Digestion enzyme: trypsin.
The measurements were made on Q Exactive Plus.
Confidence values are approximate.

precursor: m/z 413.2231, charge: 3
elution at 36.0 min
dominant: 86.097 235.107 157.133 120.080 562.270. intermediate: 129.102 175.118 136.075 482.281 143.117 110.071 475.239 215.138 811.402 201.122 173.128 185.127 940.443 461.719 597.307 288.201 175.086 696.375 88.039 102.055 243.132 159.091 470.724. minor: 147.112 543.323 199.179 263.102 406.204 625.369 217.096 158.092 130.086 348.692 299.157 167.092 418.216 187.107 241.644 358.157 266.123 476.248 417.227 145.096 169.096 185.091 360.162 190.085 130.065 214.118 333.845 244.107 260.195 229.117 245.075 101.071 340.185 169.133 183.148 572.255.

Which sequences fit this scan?
- AIIEDVDH[Carbamidomethyl]LR (confidence 0.90)

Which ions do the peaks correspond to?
{"86.097": "imm L/I", "88.039": "imm D", "102.055": "imm E", "110.071": "imm H", "157.133": "a2", "158.092": "y1-NH3", "175.118": "y1", "185.127": "b2", "215.138": "int. IE-CO", "241.644": "y3++", "243.132": "int. IE", "245.075": "int. ED", "288.201": "y2", "299.157": "y4++", "348.692": "y5++", "358.157": "int. IED", "406.204": "y6++", "461.719": "y7-H2O++", "470.724": "y7++", "482.281": "y3", "597.307": "y4", "696.375": "y5", "811.402": "y6", "940.443": "y7"}

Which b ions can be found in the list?
b2.

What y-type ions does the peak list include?
y1, y2, y3, y4, y5, y6 and y7.